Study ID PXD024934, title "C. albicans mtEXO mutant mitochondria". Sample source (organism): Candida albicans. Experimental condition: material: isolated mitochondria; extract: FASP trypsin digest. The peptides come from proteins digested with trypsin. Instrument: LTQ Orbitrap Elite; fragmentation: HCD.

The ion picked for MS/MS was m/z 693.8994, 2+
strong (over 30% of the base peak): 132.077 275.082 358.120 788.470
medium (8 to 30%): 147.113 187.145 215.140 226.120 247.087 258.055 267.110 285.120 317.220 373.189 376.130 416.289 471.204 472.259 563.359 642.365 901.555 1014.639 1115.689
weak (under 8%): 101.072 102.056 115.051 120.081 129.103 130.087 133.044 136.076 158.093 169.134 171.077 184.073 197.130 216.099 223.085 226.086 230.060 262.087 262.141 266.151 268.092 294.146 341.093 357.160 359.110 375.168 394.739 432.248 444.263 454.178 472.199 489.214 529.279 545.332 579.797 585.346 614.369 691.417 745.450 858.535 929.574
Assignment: ITNEALSLIGIDK (90%)
Modified residues: none | Formula: C61H107N15O21 | Monoisotopic mass: 1385.7766 Da | Matched intensity: 10% | Bond coverage: 8 of 12 | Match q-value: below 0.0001 | Protein's organism: Candida albicans | Precursor neutral mass: 1385.784 Da
Ion assignments: 147.11 y1, 187.15 a2, 215.14 b2, 197.13 b2-H2O, 129.10 y1-H2O, 432.25 y4, 745.45 y7, 130.09 y1-NH3, 102.06 imm E, 929.57 y9, 262.14 y2, 858.54 y8, 545.33 y5